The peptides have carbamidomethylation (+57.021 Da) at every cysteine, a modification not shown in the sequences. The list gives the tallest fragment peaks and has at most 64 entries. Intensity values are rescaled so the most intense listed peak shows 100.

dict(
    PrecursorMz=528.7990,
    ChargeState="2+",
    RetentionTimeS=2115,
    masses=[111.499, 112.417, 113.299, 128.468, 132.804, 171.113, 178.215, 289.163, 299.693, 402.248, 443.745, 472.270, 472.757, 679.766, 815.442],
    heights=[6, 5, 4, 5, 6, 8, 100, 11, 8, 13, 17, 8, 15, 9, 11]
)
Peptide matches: {"LGAGNK[GG]IGGR": "highly likely"}
Chemical formula: C43H77N17O14
Monoisotopic mass: 1055.5836 Da
Mass error: -0.1 ppm
Explained intensity: 26%
Protein match: Ribosomal RNA small subunit methyltransferase NEP1 (EMG1, Q92979)
Residues: 32-41
Species: Homo sapiens
Neutral mass: 1055.583 Da
Identified fragments: b2 171.11, y3 289.16, y4 402.25, y8^2 443.75, y7 815.44

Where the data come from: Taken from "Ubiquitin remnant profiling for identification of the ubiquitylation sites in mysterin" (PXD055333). The sample derives from Homo sapiens. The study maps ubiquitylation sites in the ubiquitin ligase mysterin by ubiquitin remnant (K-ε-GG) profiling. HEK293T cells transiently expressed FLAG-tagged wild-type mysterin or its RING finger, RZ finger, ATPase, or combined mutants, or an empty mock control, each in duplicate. Recorded for this sample: strain: HEK293T; material: cells; extract: K-ε-GG ubiquitin remnant peptide enrichment. Enzyme used for proteolysis: trypsin. Setup: Orbitrap Fusion Lumos, HCD.